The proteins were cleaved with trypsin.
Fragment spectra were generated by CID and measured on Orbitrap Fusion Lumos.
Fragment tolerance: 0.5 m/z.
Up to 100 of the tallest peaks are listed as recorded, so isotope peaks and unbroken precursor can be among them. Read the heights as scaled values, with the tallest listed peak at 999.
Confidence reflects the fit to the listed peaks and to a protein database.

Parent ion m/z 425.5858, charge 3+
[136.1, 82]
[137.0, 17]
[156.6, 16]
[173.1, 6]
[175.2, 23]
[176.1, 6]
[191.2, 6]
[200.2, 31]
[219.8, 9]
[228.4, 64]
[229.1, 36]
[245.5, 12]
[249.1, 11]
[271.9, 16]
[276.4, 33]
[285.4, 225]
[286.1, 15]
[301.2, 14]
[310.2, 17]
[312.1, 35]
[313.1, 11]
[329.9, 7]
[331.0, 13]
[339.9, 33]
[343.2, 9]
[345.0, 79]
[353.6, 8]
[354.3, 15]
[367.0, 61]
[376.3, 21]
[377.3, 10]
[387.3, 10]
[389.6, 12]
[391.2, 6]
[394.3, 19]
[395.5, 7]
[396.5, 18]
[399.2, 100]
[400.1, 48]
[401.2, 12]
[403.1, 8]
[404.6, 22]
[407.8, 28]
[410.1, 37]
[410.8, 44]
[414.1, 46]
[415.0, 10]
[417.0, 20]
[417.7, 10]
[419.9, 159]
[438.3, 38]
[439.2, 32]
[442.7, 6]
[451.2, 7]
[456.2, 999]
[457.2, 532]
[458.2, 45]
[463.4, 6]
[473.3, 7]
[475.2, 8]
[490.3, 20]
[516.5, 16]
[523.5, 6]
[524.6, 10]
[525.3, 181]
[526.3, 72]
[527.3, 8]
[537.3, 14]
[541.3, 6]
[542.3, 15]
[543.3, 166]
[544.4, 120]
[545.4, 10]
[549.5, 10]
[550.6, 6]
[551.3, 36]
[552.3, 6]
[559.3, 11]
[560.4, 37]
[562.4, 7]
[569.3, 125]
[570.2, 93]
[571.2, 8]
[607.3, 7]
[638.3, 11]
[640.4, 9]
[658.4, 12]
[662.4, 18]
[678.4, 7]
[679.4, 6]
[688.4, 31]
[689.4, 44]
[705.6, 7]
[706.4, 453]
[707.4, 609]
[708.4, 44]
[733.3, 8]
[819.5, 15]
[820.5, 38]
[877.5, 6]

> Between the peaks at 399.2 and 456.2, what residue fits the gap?
Taking the difference yields 57.0, in agreement with glycine (G), residue mass 57.0.

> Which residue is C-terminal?
That is arginine (R).

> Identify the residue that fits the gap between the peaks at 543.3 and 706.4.
For a gap of 163.1, the match is tyrosine (Y), with residue mass 163.1.

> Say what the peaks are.
  175.2 y1
  312.1 y2
  399.2 y3
  200.2 y3²⁺
  456.2 y4
  569.3 y5
  285.4 y5²⁺
  543.3 b3
  706.4 b4
  525.3 b3-H2O
  688.4 b4-H2O
  419.9 parent-H2O³⁺
  136.1 imm(Y)
  526.3 b3-H2O M+1

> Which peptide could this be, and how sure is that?
(tmt)-ILSYIGSHR
P(correct): 99%
Other candidates: none

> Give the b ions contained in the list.
b3 and b4.

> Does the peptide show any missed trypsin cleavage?
No missed sites.